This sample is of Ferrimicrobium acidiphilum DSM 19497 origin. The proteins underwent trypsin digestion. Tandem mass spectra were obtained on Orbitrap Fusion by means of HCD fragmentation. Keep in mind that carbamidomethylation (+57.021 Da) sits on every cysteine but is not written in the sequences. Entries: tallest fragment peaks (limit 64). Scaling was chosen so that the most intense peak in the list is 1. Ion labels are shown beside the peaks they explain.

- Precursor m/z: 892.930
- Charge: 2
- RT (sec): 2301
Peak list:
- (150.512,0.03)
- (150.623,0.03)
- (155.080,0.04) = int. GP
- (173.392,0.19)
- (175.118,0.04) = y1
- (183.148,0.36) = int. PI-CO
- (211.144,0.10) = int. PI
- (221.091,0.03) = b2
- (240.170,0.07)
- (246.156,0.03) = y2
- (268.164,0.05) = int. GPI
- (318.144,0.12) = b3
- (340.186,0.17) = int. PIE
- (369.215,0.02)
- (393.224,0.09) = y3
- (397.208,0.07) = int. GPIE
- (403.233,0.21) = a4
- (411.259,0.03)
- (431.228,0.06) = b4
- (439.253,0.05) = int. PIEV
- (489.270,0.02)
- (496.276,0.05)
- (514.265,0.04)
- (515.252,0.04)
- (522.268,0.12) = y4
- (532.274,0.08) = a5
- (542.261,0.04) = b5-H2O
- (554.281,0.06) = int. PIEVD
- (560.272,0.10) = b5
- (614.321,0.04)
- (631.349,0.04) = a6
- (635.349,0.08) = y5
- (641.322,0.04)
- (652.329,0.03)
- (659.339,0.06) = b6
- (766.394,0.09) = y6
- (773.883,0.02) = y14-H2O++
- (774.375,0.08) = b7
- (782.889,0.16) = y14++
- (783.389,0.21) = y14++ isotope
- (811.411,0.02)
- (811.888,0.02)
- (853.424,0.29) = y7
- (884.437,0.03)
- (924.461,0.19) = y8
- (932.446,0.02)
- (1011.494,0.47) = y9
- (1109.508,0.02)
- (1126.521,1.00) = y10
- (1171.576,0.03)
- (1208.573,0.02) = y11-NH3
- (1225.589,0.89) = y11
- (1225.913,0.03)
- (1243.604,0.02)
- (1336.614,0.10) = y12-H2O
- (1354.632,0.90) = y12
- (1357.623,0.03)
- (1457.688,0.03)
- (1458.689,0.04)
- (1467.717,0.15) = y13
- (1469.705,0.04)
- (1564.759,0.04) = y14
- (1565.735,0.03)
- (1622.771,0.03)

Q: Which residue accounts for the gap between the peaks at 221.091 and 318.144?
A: The gap is 97.053, which matches proline (P), residue mass 97.053.

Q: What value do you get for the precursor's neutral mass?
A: (m/z − 1.00728) × 2 = 1783.845 Da.

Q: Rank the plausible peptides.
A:
1) YGPIEVDSASMIEFAR, 0.99

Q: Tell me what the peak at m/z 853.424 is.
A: At m/z 853.424 the ion is y7, which denotes the last 7 residues (SMIEFAR), charge 1+.